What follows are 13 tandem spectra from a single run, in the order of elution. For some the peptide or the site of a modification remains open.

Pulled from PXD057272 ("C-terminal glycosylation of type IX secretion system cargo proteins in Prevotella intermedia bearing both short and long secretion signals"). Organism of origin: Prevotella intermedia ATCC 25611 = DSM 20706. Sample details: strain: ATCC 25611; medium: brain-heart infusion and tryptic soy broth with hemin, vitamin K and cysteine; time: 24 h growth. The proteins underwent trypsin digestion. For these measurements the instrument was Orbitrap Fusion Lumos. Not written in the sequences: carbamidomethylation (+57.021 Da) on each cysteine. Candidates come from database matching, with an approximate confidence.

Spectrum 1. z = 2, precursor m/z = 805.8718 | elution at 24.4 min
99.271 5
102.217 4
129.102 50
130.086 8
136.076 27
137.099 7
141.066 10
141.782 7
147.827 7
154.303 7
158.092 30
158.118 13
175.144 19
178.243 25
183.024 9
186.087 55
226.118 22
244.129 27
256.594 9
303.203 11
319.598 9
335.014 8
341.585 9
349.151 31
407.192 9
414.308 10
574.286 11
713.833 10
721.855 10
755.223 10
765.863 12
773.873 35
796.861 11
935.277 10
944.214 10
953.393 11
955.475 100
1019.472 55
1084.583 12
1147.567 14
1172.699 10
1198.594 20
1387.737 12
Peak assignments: y1-H2O (129.102), y1-NH3 (130.086), imm. Y (136.076), a2 (158.092), b2 (186.087), y3 (303.203), b3 (349.151), internal YDK (407.192), y10++ (574.286), precursor-CH4SO++ (773.873), precursor-H2O++ (796.861), y9-CH4SO (955.475), y9 (1019.472), y10 (1147.567), y11-CH4SO (1198.594)
Best hit: NAYDKPE[Methyl]M[Oxidation]GE[Methyl]EGVK
Posterior probability: 15%
Other candidates: NAYDKPE[Methyl]M[Oxidation]GEE[Methyl]GVK (10%); NAYDKPEM[Oxidation]GE[Methyl]E[Methyl]GVK (10%); other (65%)

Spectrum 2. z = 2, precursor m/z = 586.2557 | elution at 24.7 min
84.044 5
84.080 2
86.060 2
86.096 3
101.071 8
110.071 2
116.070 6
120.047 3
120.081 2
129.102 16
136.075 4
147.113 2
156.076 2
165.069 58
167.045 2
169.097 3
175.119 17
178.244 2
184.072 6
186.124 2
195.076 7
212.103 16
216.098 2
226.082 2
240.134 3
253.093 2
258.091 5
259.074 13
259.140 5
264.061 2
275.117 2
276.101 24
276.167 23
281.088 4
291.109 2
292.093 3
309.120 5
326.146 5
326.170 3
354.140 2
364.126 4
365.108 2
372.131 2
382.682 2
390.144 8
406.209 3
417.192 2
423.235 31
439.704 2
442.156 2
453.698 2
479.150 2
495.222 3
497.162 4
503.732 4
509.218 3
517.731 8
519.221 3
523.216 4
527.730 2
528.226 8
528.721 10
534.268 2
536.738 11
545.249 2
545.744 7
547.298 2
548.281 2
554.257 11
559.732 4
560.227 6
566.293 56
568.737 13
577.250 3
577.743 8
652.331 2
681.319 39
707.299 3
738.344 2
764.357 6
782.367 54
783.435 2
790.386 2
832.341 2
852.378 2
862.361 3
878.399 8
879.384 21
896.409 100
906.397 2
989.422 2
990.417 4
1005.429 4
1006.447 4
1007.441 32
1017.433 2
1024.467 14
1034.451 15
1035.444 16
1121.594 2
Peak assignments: imm. Q-NH3 (84.044), imm. Q (101.071), a1 (120.047), imm. F (120.081), y1 (175.119), b2-CH4SO (212.103), internal NT (216.098), b2-H2O (258.091), b2-NH3 (259.074), y2-NH3 (259.140), b2 (276.101), y2 (276.167), b3-CH4SO (326.146), b3-H2O (372.131), y6-H2O++ (382.682), b3 (390.144), y3-NH3 (406.209), y3 (423.235), y7-H2O++ (439.704), y8-H2O++ (503.732), y4-H2O (548.281), precursor-CH4SO++ (554.257), y4 (566.293), precursor-H2O++ (577.250), precursor-NH3++ (577.743), y5 (681.319), y6-H2O (764.357), y6 (782.367), b7-CH4SO (832.341), y7-H2O (878.399), y7-NH3 (879.384), y7 (896.409), y8-NH3 (1007.441), y8 (1024.467)
Best hit: M[Oxidation]QNTDE[Methyl]FTR
Posterior probability: 90%
Precursor error: -0.6 ppm

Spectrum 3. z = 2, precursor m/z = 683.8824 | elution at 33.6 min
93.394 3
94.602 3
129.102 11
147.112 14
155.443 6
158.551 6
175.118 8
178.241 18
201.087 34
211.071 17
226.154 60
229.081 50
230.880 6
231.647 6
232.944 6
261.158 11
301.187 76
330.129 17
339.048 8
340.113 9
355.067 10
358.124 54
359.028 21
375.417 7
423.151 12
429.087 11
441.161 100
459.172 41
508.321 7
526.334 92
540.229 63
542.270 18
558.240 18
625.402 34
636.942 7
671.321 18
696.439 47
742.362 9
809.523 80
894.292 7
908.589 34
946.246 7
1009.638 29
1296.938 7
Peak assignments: y1-H2O (129.102), y1 (147.112), a2 (201.087), b2-H2O (211.071), internal PK (226.154), b2 (229.081), y3 (301.187), a3 (330.129), b3-H2O (340.113), b3 (358.124), b4-H2O (441.161), b4 (459.172), y5 (526.334), b5-H2O (540.229), b5 (558.240), y6 (625.402), b6 (671.321), y7 (696.439), b7 (742.362), y8 (809.523), y9 (908.589), y10 (1009.638)
Best hit: [Acetyl]-DAETVIAVPKPGK
Posterior probability: 80%
Other candidates: other (20%)

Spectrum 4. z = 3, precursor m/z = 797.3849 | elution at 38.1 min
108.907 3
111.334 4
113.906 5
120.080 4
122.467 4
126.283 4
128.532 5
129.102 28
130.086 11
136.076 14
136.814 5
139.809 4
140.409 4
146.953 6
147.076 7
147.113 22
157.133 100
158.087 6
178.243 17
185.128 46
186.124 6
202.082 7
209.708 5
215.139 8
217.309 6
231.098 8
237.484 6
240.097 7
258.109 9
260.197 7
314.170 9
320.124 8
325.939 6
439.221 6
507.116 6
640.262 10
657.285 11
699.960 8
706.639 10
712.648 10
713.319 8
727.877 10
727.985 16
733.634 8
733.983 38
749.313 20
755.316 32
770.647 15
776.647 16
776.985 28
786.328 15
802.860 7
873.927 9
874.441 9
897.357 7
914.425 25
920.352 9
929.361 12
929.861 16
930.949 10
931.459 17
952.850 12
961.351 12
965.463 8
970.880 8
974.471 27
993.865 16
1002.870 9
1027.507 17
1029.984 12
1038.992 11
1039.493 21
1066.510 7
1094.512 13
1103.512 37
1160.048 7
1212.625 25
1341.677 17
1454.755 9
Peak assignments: y1-H2O (129.102), y1-NH3 (130.086), imm. Y (136.076), y1 (147.113), a2 (157.133), b2 (185.128), internal GK (186.124), internal SN (202.082), b3 (314.170), y3 (439.221), y4-NH3 (640.262), y4 (657.285), y11++ (727.877), y5 (786.328), y13++ (873.927), y6 (914.425), y14++ (930.949), y15-H2O++ (965.463), y15++ (974.471), y7 (1027.507), y16-H2O++ (1029.984), y16++ (1038.992), y16++ M+1 (1039.493), y17-H2O++ (1094.512), y17++ (1103.512), y18++ (1160.048), y9 (1212.625), y10 (1341.677), y11 (1454.755)
Best hit: ALEESNYELEGKIKEW[Dioxidation]YEK
Posterior probability: 90%
Precursor error: +0.1 ppm
Species: Homo sapiens

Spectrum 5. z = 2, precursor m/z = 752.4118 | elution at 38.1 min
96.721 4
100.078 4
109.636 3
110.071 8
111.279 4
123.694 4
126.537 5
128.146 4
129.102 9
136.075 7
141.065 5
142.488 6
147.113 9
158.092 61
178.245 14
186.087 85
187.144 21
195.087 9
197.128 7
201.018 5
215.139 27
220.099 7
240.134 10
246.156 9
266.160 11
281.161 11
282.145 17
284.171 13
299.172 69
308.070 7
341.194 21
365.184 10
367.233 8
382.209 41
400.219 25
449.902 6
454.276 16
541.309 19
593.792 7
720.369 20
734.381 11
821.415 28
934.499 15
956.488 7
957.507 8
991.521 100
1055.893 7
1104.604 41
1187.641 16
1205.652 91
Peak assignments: no assignments
Best hit: unknown

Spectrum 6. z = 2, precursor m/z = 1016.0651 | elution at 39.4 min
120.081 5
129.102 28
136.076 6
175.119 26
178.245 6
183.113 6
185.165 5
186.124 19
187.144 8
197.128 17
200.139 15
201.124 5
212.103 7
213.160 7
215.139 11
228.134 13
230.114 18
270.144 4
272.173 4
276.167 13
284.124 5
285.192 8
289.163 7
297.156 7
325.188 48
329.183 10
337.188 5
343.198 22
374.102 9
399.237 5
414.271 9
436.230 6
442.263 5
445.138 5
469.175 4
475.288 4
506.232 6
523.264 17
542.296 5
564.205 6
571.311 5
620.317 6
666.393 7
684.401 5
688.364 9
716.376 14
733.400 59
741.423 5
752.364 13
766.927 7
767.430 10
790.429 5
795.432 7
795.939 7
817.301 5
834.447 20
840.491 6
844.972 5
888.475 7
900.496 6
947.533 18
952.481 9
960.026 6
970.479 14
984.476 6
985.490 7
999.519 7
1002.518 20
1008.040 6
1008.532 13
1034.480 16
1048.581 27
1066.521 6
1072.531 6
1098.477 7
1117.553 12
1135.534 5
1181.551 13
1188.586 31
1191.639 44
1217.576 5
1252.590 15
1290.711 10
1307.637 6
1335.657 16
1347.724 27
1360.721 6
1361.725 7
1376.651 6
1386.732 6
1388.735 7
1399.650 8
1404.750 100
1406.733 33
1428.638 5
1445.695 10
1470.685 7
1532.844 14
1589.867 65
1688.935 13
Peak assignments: imm. F (120.081), y1 (175.119), internal IS-H2O (183.113), internal GK (186.124), a2 (187.144), b2-H2O (197.128), internal QV-CO (200.139), internal IS (201.124), internal TQ-H2O (212.103), b2 (215.139), internal QV (228.134), internal TQ (230.114), internal VGK (285.192), y2 (289.163), b3-H2O (325.188), internal TQV (329.183), b3 (343.198), a4 (414.271), y3 (436.230), b4 (442.263), y4-NH3 (506.232), y4 (523.264), b7-H2O (666.393), b7 (684.401), y6-NH3 (716.376), y6 (733.400), b8 (741.423), y14++ (766.927), y14++ M+1 (767.430), y15++ (795.432), y15++ M+1 (795.939), y7 (834.447), b9 (840.491), y16++ (844.972), y17-NH3++ (900.496), y8 (947.533), y9 (1048.581), y10 (1191.639), y11 (1290.711), y12 (1347.724), y13-H2O (1386.732), y13 (1404.750), y14 (1532.844), y15 (1589.867), y16 (1688.935)
Best hit: ITQVGKGGVE[Methyl]TLTPISFNR
Posterior probability: 90%
Precursor error: -0.2 ppm

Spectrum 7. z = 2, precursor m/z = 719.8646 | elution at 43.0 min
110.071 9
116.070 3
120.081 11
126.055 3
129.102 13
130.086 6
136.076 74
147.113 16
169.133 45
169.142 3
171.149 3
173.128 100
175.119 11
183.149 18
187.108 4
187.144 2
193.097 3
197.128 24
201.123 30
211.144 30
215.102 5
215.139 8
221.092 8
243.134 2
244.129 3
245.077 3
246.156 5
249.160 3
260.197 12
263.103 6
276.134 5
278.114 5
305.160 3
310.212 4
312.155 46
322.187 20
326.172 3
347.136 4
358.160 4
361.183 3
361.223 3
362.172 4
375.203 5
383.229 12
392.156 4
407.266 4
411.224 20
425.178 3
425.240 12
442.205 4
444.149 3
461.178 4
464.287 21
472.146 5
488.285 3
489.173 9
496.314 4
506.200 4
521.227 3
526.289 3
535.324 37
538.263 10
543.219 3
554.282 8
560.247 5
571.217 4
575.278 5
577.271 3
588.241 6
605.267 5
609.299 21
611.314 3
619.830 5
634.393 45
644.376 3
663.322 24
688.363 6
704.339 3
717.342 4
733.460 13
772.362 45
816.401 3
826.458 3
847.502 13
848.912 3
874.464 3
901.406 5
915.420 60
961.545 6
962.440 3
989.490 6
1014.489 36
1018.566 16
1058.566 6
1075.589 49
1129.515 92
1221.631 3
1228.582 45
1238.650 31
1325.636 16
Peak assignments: imm. F (120.081), imm. Y (136.076), y1 (175.119), a2 (183.149), b2 (211.144), y2-NH3 (305.160), b3 (310.212), internal PVD (312.155), y2 (322.187), internal DVE[Methyl] (358.160), internal PVDV (411.224), b4 (425.240), internal DVE[Methyl]Y (521.227), y4 (538.263), internal PVDVE[Methyl] (554.282), y5 (609.299), y11++ (663.322), internal PVDVE[Methyl]Y (717.342), y6 (772.362), y7 (915.420), y8 (1014.489), y9 (1129.515), y10 (1228.582), y11 (1325.636)
Best hit: IPVDVE[Methyl]YASEFR
Posterior probability: 90%
Precursor error: +0.5 ppm
Species: Prevotella intermedia

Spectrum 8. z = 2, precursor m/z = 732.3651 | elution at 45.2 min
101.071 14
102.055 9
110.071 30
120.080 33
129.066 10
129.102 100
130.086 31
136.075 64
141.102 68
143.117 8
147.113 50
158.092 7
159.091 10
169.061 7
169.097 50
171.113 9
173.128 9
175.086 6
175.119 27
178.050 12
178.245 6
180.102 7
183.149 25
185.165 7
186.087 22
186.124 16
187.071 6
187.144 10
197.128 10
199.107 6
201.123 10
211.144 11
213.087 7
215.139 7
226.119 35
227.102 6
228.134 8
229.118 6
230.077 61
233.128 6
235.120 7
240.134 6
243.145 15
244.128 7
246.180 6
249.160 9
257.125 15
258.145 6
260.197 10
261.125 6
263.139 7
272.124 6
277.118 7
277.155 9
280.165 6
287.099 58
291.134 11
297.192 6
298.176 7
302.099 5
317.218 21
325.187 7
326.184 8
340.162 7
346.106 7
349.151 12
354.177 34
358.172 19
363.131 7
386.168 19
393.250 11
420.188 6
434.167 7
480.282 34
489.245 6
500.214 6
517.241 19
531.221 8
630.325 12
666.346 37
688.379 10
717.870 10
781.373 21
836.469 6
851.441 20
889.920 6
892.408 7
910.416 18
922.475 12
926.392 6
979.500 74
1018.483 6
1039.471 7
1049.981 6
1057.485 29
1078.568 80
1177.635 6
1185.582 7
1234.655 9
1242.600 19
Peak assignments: imm. Y (136.075), y1-NH3 (158.092), imm. W (159.091), y1 (175.119), internal VGA (228.134), b2 (230.077), internal DGV (272.124), b3 (287.099), a4 (358.172), b4 (386.168), y12-H2O++ (666.346), y5 (688.379), y6 (851.441), y7 (922.475), y8 (979.500), y9 (1078.568), y10 (1177.635), y11 (1234.655)
Best hit: NDGVVGAYWE[Methyl]IAR
Posterior probability: 75%
Other candidates: other (25%)

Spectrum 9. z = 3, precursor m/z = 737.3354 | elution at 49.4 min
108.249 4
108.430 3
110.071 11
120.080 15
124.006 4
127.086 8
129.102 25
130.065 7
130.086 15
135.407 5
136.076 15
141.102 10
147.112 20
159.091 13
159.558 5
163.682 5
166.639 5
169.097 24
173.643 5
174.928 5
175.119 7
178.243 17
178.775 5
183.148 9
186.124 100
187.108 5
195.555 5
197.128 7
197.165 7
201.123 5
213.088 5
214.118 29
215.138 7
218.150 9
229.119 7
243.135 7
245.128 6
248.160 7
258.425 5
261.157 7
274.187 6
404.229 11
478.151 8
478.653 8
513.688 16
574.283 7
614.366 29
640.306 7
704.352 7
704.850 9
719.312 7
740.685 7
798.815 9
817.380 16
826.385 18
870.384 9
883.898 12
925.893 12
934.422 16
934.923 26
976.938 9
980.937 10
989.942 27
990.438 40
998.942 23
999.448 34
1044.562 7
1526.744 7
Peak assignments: y1-H2O (129.102), y1-NH3 (130.086), y1 (147.112), imm. W (159.091), internal SV-H2O (169.097), a2 (186.124), internal SV (187.108), y2-NH3 (201.123), b2 (214.118), y2 (218.150), internal VE (229.119), y3 (404.229), y5 (614.366), y12++ (704.352), y12++ M+1 (704.850), y14-H2O++ (817.380), y14++ (826.385), y15++ (883.898), y16++ (934.422), y16++ M+1 (934.923), y17-H2O++ (989.942), y17-NH3++ (990.438), y17++ (998.942), y17++ M+1 (999.448)
Best hit: NVETDEDNVINSVEPLWAK and a calcium ion in place of two protons (+37.947 Da), position not fixed by the fragments
Posterior probability: 90%

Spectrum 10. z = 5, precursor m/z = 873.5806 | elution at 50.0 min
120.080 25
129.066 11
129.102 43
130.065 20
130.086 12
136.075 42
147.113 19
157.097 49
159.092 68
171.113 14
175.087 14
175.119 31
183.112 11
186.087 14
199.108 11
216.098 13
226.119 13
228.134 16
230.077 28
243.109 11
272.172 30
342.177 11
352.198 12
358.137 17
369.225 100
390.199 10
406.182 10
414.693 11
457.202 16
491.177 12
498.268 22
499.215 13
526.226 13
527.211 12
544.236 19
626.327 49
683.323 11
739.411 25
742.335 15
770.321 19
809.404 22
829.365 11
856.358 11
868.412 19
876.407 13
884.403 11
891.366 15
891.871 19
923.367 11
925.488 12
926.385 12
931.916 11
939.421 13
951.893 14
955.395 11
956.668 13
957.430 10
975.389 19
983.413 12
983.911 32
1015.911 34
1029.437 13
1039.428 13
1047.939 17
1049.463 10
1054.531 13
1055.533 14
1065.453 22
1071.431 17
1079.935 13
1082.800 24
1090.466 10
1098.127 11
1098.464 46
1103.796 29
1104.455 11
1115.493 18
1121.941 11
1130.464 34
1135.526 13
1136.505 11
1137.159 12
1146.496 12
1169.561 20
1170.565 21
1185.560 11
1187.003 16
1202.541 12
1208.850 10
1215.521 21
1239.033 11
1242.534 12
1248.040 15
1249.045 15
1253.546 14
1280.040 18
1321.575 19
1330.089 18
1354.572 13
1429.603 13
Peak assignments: no assignments
Best hit: none found

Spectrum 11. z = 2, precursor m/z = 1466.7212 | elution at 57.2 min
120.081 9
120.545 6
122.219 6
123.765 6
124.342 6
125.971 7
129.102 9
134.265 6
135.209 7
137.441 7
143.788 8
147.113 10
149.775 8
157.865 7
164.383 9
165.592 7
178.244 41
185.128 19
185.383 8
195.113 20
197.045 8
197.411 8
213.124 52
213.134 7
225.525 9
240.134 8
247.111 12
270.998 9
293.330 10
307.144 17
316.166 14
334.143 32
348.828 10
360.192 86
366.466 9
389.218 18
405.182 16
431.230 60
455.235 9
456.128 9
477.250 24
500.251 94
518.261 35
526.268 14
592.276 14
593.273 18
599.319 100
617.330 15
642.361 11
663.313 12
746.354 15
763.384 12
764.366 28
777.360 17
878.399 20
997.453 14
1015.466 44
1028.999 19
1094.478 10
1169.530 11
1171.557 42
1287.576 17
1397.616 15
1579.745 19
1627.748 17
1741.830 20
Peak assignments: imm. F (120.081), y1-H2O (129.102), y1 (147.113), a2 (185.128), b2-H2O (195.113), b2 (213.124), internal VM[Oxidation] (247.111), y2 (307.144), internal PFA (316.166), internal SVM[Oxidation] (334.143), b3 (360.192), internal ASVM[Oxidation] (405.182), b4 (431.230), y4 (477.250), b5-H2O (500.251), b5 (518.261), y5 (592.276), b6-H2O (599.319), b6 (617.330), internal PFALNV (642.361), y6 (663.313), b7-H2O (746.354), b7 (764.366), y7 (777.360), y8 (878.399), y9-H2O (997.453), y9 (1015.466), y11 (1171.557), y13-NH3 (1397.616), y15 (1627.748)
Best hit: [Acetyl]-VAFASVM[Oxidation]LPFALNVQDGVHTNADGLCK
Posterior probability: 90%
Precursor error: +0.7 ppm
Species: Prevotella intermedia

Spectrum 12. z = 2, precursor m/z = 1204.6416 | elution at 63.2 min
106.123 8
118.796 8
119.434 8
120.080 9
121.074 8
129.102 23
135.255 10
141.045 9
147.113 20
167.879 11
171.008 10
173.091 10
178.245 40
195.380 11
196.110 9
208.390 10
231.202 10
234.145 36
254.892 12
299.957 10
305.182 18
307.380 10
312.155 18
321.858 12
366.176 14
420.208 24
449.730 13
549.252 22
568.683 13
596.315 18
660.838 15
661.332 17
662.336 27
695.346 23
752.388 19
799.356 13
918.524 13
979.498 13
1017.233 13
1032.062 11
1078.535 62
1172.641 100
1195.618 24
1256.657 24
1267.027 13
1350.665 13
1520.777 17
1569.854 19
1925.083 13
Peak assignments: y1-H2O (129.102), y1 (147.113), y2 (234.145), y3 (305.182), y4 (420.208), y5 (549.252), b10++ (596.315), b11++ (660.838), y6 (662.336), b12-H2O++ (695.346), b9 (1078.535), precursor-CH4SO++ (1172.641), b11-CH4SO (1256.657), b13 (1520.777), b14-CH4SO (1569.854), b17-CH4SO (1925.083)
Best hit: [Acetyl]-RLYNM[Oxidation]TAGIIESLLLIEDASK
Posterior probability: 40%
Other candidates: [Acetyl]-RLYNM[Oxidation]TAGIIESLLLLEDASK (40%); other (20%)

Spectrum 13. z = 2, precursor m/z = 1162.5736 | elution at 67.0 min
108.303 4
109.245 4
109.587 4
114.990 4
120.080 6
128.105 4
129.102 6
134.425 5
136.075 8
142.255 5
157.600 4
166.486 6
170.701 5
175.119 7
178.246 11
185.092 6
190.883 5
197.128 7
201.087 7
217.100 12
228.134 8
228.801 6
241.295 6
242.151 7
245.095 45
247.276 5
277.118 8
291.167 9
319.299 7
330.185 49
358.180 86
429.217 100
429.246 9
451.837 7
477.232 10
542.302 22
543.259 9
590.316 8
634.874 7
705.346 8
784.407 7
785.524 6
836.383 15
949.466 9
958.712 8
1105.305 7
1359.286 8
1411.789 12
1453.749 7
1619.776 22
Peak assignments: y1-H2O (129.102), imm. Y (136.075), internal PV (197.128), a2 (217.100), internal QI (242.151), b2 (245.095), y3 (291.167), a3 (330.185), b3 (358.180), b4 (429.217), y5 (477.232), b5 (542.302), internal PVSMQ (543.259), y6 (590.316), y7 (705.346), b7-H2O (784.407), y8 (836.383), y9 (949.466)
Best hit: [Delta:H(2)C(2)]-M[Oxidation]ALALYPVSMQQIMDIADSGK
Posterior probability: 90%
Precursor error: +2.8 ppm